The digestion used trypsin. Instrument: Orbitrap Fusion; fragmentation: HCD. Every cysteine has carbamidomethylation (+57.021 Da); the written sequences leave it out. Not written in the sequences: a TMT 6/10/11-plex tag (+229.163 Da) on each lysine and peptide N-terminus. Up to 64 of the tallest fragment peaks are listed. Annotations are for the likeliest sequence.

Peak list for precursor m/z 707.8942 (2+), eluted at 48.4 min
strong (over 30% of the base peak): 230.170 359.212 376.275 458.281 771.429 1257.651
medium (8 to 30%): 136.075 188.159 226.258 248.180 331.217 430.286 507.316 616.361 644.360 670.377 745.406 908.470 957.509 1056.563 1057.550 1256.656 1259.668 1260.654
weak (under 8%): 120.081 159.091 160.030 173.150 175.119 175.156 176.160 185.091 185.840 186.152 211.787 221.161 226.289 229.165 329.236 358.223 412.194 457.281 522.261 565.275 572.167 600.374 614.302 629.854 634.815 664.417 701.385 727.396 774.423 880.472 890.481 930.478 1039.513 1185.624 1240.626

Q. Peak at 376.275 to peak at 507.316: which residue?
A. Delta = 131.041; match: methionine (M) (residue mass 131.040).

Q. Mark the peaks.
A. 376.28 (y1 +K), 507.32 (y2 +M), 670.38 (y3 +Y), 771.43 (y4 +T), 957.51 (y5 +W), 359.21 (b1 +E), 458.28 (b2 +V), 644.36 (b3 +W), 745.41 (b4 +T), 908.47 (b5 +Y), 1039.51 (b6 +M), 727.40 (b4-H2O), 331.22 (a1), 430.29 (a2), 616.36 (a3), 880.47 (a5), 136.08 (immonium Y), 159.09 (immonium W), 230.17 (tag ion)

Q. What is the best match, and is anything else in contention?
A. EVWTYMK (confidence 99%)